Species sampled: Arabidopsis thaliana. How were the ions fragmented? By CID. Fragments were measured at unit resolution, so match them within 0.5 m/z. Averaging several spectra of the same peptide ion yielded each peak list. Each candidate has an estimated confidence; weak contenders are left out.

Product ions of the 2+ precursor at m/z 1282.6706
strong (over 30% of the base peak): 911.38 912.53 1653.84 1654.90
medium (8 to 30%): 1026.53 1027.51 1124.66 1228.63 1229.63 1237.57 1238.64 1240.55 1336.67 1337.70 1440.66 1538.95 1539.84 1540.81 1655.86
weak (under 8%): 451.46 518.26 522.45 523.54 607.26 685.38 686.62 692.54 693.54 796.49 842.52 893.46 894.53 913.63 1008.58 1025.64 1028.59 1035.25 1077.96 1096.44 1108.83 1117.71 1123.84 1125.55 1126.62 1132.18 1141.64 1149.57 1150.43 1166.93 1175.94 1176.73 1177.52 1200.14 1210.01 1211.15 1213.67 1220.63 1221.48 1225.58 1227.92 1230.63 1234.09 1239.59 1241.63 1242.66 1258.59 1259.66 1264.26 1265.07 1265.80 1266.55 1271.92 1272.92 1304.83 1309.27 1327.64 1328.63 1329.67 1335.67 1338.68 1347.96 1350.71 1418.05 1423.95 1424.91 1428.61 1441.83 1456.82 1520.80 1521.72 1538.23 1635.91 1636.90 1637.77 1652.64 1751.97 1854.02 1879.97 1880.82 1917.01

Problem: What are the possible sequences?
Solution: [iTRAQ8plex]-SGSLFDNVLVSDDPEYAK[iTRAQ8plex], very strong, 99%

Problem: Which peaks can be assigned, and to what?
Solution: y1 = 451.46 | y2 = 522.45 | y3 = 685.38 | y6 = 1026.53 | y7 = 1141.64 | y8 = 1228.63 | y9 = 1327.64 | y10 = 1440.66 | y12 = 1653.84 | b7 = 1025.64 | b8 = 1124.66 | b9 = 1237.57 | b10 = 1336.67 | b12 = 1538.95 | b15 = 1879.97 | b9-NH3 = 1220.63 | b12-H2O = 1520.80 | b6 or y5 = 911.38 | y6 iso1 = 1027.51 | b8 iso1 = 1125.55 | y8 iso1 = 1229.63 | b9 iso1 = 1238.64 | y9 iso1 = 1328.63 | b10 iso1 = 1337.70 | y10 iso1 = 1441.83 | y12 iso1 = 1654.90 | b15 iso1 = 1880.82

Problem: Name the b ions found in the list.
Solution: b7, b8, b9, b10, b12 and b15.

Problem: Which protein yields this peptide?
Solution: Calreticulin-1 (CRT1, O04151), residues 327 to 344.